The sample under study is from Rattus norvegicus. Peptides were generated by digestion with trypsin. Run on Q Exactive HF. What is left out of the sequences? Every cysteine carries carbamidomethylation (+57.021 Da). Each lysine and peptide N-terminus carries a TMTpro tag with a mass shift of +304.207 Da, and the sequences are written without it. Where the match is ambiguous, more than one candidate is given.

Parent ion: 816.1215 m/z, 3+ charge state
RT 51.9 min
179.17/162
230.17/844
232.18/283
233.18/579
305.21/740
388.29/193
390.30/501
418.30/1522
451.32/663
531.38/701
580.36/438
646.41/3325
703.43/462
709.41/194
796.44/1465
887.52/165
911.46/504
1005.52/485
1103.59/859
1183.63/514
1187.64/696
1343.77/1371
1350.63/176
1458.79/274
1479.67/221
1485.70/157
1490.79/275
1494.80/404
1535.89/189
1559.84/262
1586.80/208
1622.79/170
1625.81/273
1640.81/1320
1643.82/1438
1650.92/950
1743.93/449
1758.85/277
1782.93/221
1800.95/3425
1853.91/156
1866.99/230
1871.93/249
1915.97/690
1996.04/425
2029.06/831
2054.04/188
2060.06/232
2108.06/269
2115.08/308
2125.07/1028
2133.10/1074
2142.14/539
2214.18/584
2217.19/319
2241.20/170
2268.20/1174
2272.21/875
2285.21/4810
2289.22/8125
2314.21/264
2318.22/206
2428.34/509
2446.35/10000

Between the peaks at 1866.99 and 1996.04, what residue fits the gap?
They sit 129.05 apart, and that matches glutamate (E) (residue mass 129.04).

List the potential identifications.
LLDGPSTDKDSEEK (near certain)

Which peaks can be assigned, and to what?
m/z 451.32: y1
m/z 580.36: y2
m/z 709.41: y3
m/z 796.44: y4
m/z 911.46: y5
m/z 1343.77: y6
m/z 1458.79: y7
m/z 1559.84: y8
m/z 1743.93: y10
m/z 1800.95: y11
m/z 1915.97: y12
m/z 2029.06: y13
m/z 418.30: b1
m/z 531.38: b2
m/z 646.41: b3
m/z 703.43: b4
m/z 887.52: b6
m/z 1103.59: b8
m/z 1535.89: b9
m/z 1650.92: b10
m/z 1866.99: b12
m/z 1996.04: b13
m/z 1782.93: y11-18
m/z 390.30: a1
m/z 2446.35: precursor
m/z 305.21: cleaved tag

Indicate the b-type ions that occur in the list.
b1, b2, b3, b4, b6, b8, b9, b10, b12 and b13.

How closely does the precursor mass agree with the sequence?
The error is +0.3 ppm relative to the theoretical m/z of 816.1213.

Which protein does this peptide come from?
Transcription elongation factor A protein 1 (Tcea1, Q4KLL0), residues 76 to 89.